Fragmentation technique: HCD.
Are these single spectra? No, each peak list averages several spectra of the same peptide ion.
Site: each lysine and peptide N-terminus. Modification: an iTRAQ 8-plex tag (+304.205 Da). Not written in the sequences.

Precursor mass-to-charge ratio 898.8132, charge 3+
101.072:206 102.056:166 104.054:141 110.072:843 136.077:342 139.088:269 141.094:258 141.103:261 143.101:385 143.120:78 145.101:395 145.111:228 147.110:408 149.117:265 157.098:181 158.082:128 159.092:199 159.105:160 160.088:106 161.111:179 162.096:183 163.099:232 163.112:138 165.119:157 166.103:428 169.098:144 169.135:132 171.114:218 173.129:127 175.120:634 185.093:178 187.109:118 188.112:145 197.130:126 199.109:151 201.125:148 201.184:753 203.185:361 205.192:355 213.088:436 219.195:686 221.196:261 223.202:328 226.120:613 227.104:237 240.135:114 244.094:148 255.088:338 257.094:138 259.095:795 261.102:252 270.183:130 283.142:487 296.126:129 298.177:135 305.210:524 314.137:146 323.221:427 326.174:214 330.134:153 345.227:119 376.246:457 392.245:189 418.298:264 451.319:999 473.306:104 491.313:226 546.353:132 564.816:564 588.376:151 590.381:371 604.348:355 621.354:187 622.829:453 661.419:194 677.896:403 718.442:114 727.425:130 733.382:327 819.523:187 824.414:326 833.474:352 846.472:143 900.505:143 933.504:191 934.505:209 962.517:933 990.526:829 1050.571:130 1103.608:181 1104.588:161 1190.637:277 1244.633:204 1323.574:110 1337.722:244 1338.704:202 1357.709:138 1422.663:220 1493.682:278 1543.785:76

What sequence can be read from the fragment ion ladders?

The uncharged mass of the precursor at m/z 898.8132 (3+) is 2693.418 Da.

Here is the y series, read from the C-terminus and starting from water plus a proton (19.018):
y1 175.120: +156.102 = R
y3 345.227: +170.107 = maybe A + V, or G + L/I; order not shown
y(n) 604.348: +259.121 = maybe C + R; order not shown
y(n) 733.382: +129.034 = E
y(n) 846.472: +113.090 = L/I
y(n) 933.504: +87.032 = S
y(n) 990.526: +57.022 = G
y(n) 1103.608: +113.082 = L/I
y(n) 1190.637: +87.029 = S
y(n) 1337.722: +147.085 = F
Spacing between the final y ion and MH+: 1356.70 = a gap, not read here

In the b series, reading runs from the N-terminus and begins at a proton (1.007):
b1 392.245: +391.238 = S with the terminal +304.21
b2 491.313: +99.068 = V
b3 590.381: +99.068 = V
b4 661.419: +71.038 = A
b5 718.442: +57.023 = G
b6 833.474: +115.032 = D
b7 962.517: +129.043 = E
b(n) 1244.633: +282.116 = a gap, not read here
b(n) 1357.709: +113.076 = L/I

From these steps alone: SVVAGDE(282.116 Da)LFSLGSLE(259.121 Da)(170.107 Da)R. L = Leu or Ile.

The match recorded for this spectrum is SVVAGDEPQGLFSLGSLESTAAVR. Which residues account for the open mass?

Gap 282.116 -> PQG (282.133)
Gap 259.121 -> STA (259.117)
Gap 170.107 -> AV (170.106)
Peptide mass: 2693.418 Da (calculated).

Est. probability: 99%
Explained peaks: [(101.072, "imm. Q"), (102.056, "imm. E"), (175.120, "y1"), (244.094, "internal AGD"), (270.183, "internal VVA"), (283.142, "internal PQG"), (305.210, "cleaved tag"), (345.227, "y3"), (392.245, "b1"), (473.306, "b2-H2O"), (491.313, "b2"), (590.381, "b3"), (604.348, "y6"), (661.419, "b4"), (718.442, "b5"), (733.382, "y7"), (833.474, "b6"), (846.472, "y8"), (933.504, "y9"), (934.505, "a7"), (962.517, "b7"), (990.526, "y10"), (1103.608, "y11"), (1190.637, "y12"), (1244.633, "b10"), (1337.722, "y13"), (1338.704, "y13 isotope"), (1357.709, "b11")]